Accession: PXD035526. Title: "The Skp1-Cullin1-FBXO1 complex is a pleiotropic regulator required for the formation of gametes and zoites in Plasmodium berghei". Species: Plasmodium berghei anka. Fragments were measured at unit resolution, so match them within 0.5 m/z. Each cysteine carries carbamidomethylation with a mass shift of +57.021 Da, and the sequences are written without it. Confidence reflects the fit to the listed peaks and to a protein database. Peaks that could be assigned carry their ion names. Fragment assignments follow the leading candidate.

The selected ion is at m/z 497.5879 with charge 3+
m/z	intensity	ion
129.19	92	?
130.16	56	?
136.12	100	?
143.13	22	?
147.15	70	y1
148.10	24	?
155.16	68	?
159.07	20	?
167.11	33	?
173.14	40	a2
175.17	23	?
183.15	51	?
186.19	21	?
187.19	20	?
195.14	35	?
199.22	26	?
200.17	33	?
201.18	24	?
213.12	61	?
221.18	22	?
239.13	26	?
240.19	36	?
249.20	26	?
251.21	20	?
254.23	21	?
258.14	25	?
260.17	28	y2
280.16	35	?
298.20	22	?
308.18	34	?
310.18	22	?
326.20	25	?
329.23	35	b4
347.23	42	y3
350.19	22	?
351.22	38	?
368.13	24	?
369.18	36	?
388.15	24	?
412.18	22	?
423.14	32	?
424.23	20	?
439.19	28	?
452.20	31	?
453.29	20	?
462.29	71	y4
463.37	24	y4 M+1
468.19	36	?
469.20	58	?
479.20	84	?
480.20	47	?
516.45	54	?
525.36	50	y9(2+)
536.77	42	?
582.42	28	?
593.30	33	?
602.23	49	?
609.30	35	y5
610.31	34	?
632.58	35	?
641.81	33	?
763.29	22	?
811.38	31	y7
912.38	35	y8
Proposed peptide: EAAGIHTTTFN(+0.98)SIK (confidence 0.99)
Formula: C65H103N17O23
Theoretical neutral mass: 1489.7413 Da
Precursor mass error: +0.4 ppm
Share of listed intensity explained: 20%
From protein: Actin-1 (ACT1, Q4Z1L3)
Position in protein: 271-284
Protein's organism: Plasmodium berghei
Observed mass: 1489.742 Da
Residues whose order the peaks leave open: E1-G4